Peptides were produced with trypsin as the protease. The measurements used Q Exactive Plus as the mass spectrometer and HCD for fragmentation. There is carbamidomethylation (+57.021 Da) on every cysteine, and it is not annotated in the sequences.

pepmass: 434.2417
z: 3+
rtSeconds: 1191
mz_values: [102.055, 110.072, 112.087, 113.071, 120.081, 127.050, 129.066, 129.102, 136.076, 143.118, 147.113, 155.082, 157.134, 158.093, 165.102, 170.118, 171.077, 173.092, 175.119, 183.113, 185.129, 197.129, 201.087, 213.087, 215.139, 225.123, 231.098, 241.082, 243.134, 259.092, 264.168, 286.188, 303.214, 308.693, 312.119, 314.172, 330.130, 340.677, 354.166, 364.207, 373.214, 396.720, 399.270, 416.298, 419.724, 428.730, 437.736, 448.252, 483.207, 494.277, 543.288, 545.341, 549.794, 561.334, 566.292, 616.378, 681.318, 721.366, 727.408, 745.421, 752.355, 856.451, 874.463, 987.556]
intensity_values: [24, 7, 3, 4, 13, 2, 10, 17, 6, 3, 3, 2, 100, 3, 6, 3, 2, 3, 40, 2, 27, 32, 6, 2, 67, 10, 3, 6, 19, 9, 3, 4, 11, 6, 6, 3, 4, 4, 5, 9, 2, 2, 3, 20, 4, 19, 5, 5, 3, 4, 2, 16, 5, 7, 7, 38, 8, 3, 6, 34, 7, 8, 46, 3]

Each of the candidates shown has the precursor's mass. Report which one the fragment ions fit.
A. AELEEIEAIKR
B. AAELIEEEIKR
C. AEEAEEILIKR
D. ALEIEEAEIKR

It's D: ALEIEEAEIKR. A count of matched b and y ions gives 9 for A, 4 for B, 5 for C and 14 for D.

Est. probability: 99%
Ions assigned: [(102.055, "immonium E"), (112.087, "immonium R-NH3"), (157.134, "a2"), (158.093, "y1-NH3"), (173.092, "EA-CO internal"), (175.119, "y1"), (185.129, "b2"), (201.087, "EA internal"), (215.139, "LE-CO internal"), (225.123, "LE-H2O internal"), (231.098, "EE-CO internal"), (241.082, "EE-H2O internal"), (243.134, "LE internal"), (259.092, "EE internal"), (264.168, "y4-H2O(2+)"), (286.188, "y2-NH3"), (303.214, "y2"), (308.693, "y5(2+)"), (312.119, "EEA-H2O internal"), (314.172, "b3"), (330.130, "EEA internal"), (364.207, "y6-H2O(2+)"), (373.214, "y6(2+)"), (399.270, "y3-NH3"), (416.298, "y3"), (428.730, "y7-H2O(2+)"), (437.736, "y7(2+)"), (494.277, "y8(2+)"), (545.341, "y4"), (549.794, "y9-H2O(2+)"), (616.378, "y5"), (727.408, "y6-H2O"), (745.421, "y6"), (856.451, "y7-H2O"), (874.463, "y7"), (987.556, "y8")]